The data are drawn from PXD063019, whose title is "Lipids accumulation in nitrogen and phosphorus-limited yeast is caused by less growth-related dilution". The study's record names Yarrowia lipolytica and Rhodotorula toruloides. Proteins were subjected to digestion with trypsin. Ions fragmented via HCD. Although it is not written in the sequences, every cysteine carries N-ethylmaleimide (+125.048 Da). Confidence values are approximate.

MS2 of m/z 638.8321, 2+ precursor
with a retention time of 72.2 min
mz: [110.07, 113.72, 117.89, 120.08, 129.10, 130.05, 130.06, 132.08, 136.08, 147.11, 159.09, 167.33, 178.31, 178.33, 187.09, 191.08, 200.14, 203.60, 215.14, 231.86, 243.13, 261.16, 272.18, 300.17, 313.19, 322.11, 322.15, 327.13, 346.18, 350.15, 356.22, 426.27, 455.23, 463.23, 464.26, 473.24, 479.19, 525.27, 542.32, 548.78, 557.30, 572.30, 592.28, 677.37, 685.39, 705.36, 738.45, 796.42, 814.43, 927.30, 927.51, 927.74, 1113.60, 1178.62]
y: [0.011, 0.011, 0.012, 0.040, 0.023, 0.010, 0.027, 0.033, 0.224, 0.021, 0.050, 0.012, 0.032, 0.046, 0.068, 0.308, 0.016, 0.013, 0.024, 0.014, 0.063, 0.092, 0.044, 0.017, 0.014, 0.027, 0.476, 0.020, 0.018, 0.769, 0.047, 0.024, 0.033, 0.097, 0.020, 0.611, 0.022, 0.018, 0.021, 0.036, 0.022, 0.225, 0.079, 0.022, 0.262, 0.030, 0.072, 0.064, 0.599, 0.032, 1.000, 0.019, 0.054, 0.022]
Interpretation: YWIEIVPN(deam)GGK (confidence 98%)
PTMs: deamidation on N8 | Formula: C61H89N13O17 | Mass error: -0.2 ppm | Share of listed intensity explained: 84% | Bond coverage: 8 of 10 | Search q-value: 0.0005 | Order not fixed by the main ion series: P7-N8
Explained peaks:
  129.10 y1-H2O
  136.08 Y immonium
  147.11 y1
  159.09 W immonium
  215.14 int IE-CO
  243.13 int IE
  261.16 y3
  272.18 int WI-CO
  300.17 int WI
  322.15 a2
  327.13 int PN(deam)GG
  350.15 b2
  356.22 int IEI
  463.23 b3
  464.26 y9²⁺
  473.24 y5
  548.78 y10-NH3²⁺
  557.30 y10²⁺
  572.30 y6
  592.28 b4
  677.37 a5
  685.39 y7
  705.36 b5
  796.42 y8-H2O
  814.43 y8
  927.51 y9
  1113.60 y10